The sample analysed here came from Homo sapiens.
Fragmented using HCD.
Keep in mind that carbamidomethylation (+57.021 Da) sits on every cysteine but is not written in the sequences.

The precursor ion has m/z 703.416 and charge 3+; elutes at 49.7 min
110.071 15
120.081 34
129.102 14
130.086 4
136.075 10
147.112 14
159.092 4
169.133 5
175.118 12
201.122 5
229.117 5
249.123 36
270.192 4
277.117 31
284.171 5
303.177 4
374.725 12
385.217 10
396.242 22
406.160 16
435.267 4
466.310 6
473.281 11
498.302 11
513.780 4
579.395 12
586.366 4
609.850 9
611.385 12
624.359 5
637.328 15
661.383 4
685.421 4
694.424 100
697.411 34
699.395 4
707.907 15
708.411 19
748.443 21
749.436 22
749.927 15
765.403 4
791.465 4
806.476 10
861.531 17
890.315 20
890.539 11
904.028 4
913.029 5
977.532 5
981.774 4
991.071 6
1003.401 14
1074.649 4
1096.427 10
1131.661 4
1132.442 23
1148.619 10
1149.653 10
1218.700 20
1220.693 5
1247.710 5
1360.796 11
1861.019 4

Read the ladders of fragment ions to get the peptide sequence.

At charge 3+, a precursor m/z of 703.416 gives a neutral mass of 2107.226 Da.

Starting from water plus a proton (19.018), the y series reads from the C-terminus:
y1 147.112: +128.094 = K
y2 284.171: +137.059 = H
y3 385.217: +101.046 = T
y4 498.302: +113.085 = L/I
y5 611.385: +113.083 = L/I
y6 748.443: +137.058 = H
y7 861.531: +113.088 = L/I
y9 1074.649: +213.118 = tentatively G + R, or N + V, order unknown
y10 1131.661: +57.012 = G
y11 1218.700: +87.039 = S
How far from the last y ion to MH+? 889.53 = an unread stretch

For the b series, read from the N-terminus and start from a proton (1.007):
b2 270.192: +269.185 = tentatively L/I + R, order unknown
b4 466.310: +196.118 = tentatively P + V, order unknown
b5 579.395: +113.085 = L/I
b6 694.424: +115.029 = D
b7 791.465: +97.041 = P
b8 890.539: +99.074 = V
b? 1148.619: +258.080 = maybe E + E

Across the two ladders, b 1148.619 to the complement of y 1074.649: 114.03 = N
Across the two ladders, b 1148.619 to the complement of y 861.531: 99.09 = V

Combined: [269.185][196.118]LDPVSGNVLHLLTHK. These steps give only the mass of each gap. L = Leu or Ile.

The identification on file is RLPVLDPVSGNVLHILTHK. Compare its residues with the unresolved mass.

RL weighs 269.185, for the gap of 269.185.
PV weighs 196.121, for the gap of 196.118.
Its calculated mass is 2107.227 Da, and the precursor gives 2107.226.

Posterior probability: 0.99
Ion assignments:
* 110.071 = immonium H
* 129.102 = y1-H2O
* 130.086 = y1-NH3
* 147.112 = y1
* 175.118 = b3-H2O 2+
* 201.122 = internal LD-CO
* 229.117 = internal LD
* 270.192 = b2
* 284.171 = y2
* 374.725 = y6 2+
* 385.217 = y3
* 396.242 = b7 2+
* 466.310 = b4
* 498.302 = y4
* 579.395 = b5
* 609.850 = y11 2+
* 611.385 = y5
* 624.359 = b12 2+
* 694.424 = b6
* 697.411 = p-H2O 3+
* 699.395 = y13-NH3 2+
* 707.907 = y13 2+
* 708.411 = y13 2+ isotope
* 748.443 = y6
* 749.436 = b14 2+
* 791.465 = b7
* 861.531 = y7
* 890.539 = b8
* 904.028 = b17-H2O 2+
* 913.029 = b17 2+
* 1074.649 = y9
* 1131.661 = y10
* 1148.619 = b11
* 1218.700 = y11
* 1247.710 = b12
* 1360.796 = b13